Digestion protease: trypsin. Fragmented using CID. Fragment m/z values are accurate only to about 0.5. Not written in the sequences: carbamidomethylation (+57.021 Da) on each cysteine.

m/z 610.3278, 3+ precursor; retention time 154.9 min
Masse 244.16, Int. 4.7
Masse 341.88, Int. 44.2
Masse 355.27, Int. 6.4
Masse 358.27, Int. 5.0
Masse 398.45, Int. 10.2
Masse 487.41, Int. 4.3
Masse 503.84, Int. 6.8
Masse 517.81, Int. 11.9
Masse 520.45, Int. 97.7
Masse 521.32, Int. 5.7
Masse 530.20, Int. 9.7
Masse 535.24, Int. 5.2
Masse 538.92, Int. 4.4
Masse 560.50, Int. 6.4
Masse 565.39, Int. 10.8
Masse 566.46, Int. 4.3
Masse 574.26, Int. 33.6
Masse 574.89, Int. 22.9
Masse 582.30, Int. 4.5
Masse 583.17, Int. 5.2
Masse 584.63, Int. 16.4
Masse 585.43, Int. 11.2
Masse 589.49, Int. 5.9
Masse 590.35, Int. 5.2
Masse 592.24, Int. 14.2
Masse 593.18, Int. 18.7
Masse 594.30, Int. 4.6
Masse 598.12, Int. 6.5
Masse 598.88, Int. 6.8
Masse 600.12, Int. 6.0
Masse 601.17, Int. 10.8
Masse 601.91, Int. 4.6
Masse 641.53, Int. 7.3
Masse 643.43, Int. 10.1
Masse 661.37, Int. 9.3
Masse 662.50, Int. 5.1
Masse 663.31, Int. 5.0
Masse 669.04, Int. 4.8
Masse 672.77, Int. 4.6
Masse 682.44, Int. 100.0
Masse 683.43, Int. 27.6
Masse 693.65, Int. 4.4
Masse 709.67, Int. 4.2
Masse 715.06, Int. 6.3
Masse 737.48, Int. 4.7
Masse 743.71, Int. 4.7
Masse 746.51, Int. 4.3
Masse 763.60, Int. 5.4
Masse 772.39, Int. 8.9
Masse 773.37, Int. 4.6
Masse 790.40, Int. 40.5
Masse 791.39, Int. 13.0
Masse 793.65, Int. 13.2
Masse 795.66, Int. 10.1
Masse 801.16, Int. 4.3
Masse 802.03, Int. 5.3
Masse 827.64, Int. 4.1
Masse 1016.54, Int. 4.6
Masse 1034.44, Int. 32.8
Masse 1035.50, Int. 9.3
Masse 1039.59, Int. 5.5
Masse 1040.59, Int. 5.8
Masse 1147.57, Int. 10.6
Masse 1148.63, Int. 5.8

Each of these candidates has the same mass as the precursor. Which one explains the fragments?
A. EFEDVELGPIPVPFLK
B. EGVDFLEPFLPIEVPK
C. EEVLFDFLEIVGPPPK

Selected: B, EGVDFLEPFLPIEVPK. b and y ion matches: 3 for A, 16 for B and 3 for C.

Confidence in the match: 0.99
Fragment ions: y2 = 244.16, y6++ = 341.88, y7++ = 398.45, b9++ = 517.81, y9++ = 520.45, b5-H2O = 530.20, b10-H2O++ = 565.39, b10++ = 574.26, y10++ = 584.63, y5 = 585.43, y11++ = 641.53, b6-H2O = 643.43, b6 = 661.37, b6 isotope = 662.50, y6 = 682.44, y6 isotope = 683.43, y12++ = 715.06, b7-H2O or y13++ = 772.39, b7 = 790.40, b7 isotope = 791.39, b14++ = 793.65, y7 = 795.66, b9-H2O = 1016.54, b9 = 1034.44, b9 isotope = 1035.50, y9 = 1039.59, b10 = 1147.57, b10 isotope = 1148.63